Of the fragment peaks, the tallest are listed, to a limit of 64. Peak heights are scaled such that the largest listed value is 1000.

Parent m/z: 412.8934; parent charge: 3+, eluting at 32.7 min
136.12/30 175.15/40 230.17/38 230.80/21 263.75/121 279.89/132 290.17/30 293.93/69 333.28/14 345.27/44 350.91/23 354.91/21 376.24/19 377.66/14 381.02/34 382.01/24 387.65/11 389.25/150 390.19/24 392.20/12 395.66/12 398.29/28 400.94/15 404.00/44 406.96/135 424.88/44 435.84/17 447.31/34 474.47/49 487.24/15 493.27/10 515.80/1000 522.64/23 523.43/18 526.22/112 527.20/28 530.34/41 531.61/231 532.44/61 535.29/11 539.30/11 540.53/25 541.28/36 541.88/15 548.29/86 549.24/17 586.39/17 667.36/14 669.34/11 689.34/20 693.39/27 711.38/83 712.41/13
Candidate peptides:
1) [TMTpro]-AATYHVDR [99%]
Molecular formula: C48[13C]7H86N14[15N]2O16; Calculated monoisotopic mass: 1235.6583 Da; Precursor mass error: +0.0 ppm; Intensity explained: 43%; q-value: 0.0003; Neutral mass: 1235.658 Da
Assigned peaks: 175.15 -> y1 | 290.17 -> y2 | 389.25 -> y3 | 526.22 -> y4 | 263.75 -> y4++ | 689.34 -> y5 | 345.27 -> y5++ | 447.31 -> b2 | 548.29 -> b3 | 711.38 -> b4 | 424.88 -> b5++ | 474.47 -> b6++ | 531.61 -> b7++ | 530.34 -> b3-H2O | 693.39 -> b4-H2O | 406.96 -> precursor-H2O+++ | 136.12 -> imm Y | 390.19 -> y3 iso1 | 527.20 -> y4 iso1 | 549.24 -> b3 iso1 | 712.41 -> b4 iso1

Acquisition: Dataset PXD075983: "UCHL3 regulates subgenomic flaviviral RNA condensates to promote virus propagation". Origin (species): Homo sapiens. The sample: strain: HEK293; material: streptavidin pulldown of cell lysate; extract: biotinylated proteins (BASU proximity labelling, streptavidin enrichment); mixed conditions: ZIKV sfRNA-BoxB or control RNA motif, Zika virus or mock infection. Enzyme: trypsin. MS/MS on Q Exactive HF, fragmentation by CID. Fragment masses are of low resolution, good to about 0.5 m/z.